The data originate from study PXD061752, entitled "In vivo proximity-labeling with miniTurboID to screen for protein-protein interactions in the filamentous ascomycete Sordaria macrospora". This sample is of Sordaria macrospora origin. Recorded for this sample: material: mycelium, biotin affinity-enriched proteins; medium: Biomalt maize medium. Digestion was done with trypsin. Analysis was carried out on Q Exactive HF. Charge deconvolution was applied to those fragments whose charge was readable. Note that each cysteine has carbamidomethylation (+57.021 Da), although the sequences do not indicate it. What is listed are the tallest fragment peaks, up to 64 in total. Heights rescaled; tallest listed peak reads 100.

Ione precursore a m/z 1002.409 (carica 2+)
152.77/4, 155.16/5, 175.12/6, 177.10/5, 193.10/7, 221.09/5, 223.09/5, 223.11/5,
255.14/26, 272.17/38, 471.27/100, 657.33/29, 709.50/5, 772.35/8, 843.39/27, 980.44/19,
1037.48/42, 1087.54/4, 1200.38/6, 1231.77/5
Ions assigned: {"y1": 175.12, "a2": 193.10, "b2": 221.09, "y2-NH3": 255.14, "y2": 272.17, "y4": 471.27, "y6": 657.33, "y7": 772.35, "y8": 843.39, "y9": 980.44, "y10": 1037.48}
Rank 1: GYYDEDSHGHADADAQPR
Confidence in the match: 99%
Alternatives: none
Molecular formula: C83H114N26O33 | Calculated monoisotopic mass: 2002.8042 Da | Matched intensity: 87% | Cleavages seen: 9 of 17 | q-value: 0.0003 | Species: Sordaria macrospora